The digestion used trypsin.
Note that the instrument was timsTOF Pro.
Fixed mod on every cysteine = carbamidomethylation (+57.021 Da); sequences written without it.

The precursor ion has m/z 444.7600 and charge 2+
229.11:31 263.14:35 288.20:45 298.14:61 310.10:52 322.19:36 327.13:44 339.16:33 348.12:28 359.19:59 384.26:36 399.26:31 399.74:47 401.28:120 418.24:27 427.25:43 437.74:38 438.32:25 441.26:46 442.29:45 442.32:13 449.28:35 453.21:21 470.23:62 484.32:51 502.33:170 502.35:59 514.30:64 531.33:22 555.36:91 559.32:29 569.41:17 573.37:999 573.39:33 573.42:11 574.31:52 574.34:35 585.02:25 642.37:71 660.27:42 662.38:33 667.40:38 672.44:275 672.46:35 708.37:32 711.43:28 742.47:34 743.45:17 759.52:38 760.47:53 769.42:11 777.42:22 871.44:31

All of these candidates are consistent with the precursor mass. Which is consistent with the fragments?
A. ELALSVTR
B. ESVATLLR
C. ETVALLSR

Which one? B, ESVATLLR. Looking at matched b and y ions, we get 1 for A, 5 for B and 0 for C.

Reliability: confident
What each peak is:
288.20	y2
298.14	b3-H2O
384.26	y3-NH3
401.28	y3
470.23	b5-H2O
484.32	y4-H2O
502.33	y4
555.36	y5-H2O
573.37	y5
672.44	y6